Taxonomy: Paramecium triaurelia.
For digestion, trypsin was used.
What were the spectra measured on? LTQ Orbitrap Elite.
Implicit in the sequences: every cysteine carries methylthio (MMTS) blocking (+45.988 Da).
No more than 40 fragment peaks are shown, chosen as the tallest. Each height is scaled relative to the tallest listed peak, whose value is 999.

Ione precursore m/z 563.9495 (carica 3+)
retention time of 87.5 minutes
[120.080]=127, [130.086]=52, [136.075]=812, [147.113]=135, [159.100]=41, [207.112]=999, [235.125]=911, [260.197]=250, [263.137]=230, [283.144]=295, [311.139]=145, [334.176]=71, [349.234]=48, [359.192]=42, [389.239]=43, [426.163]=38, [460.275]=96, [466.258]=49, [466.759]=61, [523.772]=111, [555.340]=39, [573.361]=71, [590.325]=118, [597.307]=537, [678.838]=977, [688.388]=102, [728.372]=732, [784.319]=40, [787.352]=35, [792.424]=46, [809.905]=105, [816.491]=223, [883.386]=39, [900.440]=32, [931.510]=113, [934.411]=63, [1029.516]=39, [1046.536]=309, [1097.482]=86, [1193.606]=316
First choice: AYVYFDDKDIAELK (99%)
Modified residues: none
Error: -1.8 ppm
Matched intensity: 81%
Bond coverage: 13 of 13
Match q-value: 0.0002
Labelled peaks:
- y1, 147.11
- y2, 260.20
- y3, 389.24
- y4, 460.28
- y5, 573.36
- y6, 688.39
- y7, 816.49
- y8, 931.51
- y8++, 466.26
- y9, 1046.54
- y9++, 523.77
- y10, 1193.61
- y10++, 597.31
- y11++, 678.84
- y12++, 728.37
- y13++, 809.91
- b3, 334.18
- y1-NH3, 130.09
- y9-NH3, 1029.52
- a2, 207.11
- internal YV, 263.14
- internal YF-CO, 283.14
- internal YF, 311.14
- internal YFD, 426.16
- imm(F), 120.08
- imm(Y), 136.08